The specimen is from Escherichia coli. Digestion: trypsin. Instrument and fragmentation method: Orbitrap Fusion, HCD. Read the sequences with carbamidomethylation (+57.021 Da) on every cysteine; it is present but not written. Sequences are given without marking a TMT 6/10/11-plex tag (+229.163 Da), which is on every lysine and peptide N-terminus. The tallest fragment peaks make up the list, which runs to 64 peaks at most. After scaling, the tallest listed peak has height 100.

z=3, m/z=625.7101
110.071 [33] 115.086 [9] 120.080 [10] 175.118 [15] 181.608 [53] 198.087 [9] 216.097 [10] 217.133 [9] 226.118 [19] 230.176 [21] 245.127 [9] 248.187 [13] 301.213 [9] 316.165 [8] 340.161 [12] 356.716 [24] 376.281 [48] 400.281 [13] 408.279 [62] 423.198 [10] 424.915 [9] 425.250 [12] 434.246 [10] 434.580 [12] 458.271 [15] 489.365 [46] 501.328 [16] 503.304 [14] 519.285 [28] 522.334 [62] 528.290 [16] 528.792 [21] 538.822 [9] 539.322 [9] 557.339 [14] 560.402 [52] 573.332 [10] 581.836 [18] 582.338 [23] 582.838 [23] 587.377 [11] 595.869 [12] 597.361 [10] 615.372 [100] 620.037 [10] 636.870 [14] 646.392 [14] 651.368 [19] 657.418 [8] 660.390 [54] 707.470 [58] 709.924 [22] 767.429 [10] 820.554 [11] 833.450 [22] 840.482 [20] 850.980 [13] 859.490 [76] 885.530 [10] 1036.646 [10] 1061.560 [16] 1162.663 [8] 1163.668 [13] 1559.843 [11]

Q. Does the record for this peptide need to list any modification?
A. The answer is no.

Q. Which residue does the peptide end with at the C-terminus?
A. Lysine (K)

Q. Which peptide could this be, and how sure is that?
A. AVTNPQNTLFAIK - 99%

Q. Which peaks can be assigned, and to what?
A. 376.281 y1 +K; 489.365 y2 +I; 560.402 y3 +A; 707.470 y4 +F; 820.554 y5 +L; 301.213 b1 +A; 400.281 b2 +V; 501.328 b3 +T; 615.372 b4 +N; 840.482 b6 +PQ; 597.361 b4-H2O; 587.377 a4; 620.037 prec-NH3^3+; 120.080 imm F

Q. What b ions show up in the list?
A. b1, b2, b3, b4 and b6.